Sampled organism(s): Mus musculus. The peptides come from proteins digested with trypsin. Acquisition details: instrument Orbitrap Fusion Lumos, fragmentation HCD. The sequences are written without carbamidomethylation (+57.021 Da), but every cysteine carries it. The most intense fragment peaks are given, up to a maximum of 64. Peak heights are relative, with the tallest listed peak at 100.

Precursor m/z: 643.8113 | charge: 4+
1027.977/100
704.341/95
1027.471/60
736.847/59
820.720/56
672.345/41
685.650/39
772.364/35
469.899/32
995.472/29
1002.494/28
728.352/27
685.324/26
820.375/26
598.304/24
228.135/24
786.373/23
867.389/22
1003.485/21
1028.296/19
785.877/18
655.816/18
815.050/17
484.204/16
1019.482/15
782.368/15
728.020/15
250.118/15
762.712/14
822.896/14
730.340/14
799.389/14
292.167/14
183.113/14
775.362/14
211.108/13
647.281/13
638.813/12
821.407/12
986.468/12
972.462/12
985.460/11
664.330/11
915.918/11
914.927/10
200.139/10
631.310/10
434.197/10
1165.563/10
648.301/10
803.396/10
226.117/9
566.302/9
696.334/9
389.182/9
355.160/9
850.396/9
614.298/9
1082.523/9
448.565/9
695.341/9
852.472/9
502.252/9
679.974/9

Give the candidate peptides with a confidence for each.
LNYKPQEEYPDLSKHNNHM[Oxidation]AK (0.99)

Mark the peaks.
1027.977 y_17++ isotope | 704.341 y_12++ | 1027.471 y_17++ | 736.847 b_12-H2O++ | 672.345 y_12-CH4SO++ | 469.899 y_12+++ | 995.472 y_8+ | 1002.494 b_8+ | 728.352 y_18+++ isotope | 685.324 y_17+++ | 820.375 y_20+++ | 598.304 y_10++ | 228.135 b_2+ | 786.373 y_13++ isotope | 867.389 y_7+ | 785.877 y_13++ | 655.816 y_11++ | 484.204 int. PQEE | 782.368 y_19+++ | 728.020 y_18+++ | 730.340 y_6+ | 292.167 int. YK | 211.108 b_2-NH3+ | 986.468 b_8-NH3+ isotope | 985.460 b_8-NH3+ | 914.927 y_15++ | 200.139 a_2+ | 434.197 y_7++ | 1165.563 b_9+ | 803.396 y_7-CH4SO+ | 226.117 int. PQ | 566.302 y_10-CH4SO++ | 355.160 int. PQE | 850.396 y_14++ | 1082.523 y_9+ | 695.341 y_12-H2O++ | 502.252 y_4+

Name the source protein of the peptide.
Creatine kinase M-type (Ckm, P07310), residues 12 to 32.

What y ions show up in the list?
y4, y6, y7, y8, y9, y10, y11, y12, y13, y14, y15, y17, y18, y19 and y20.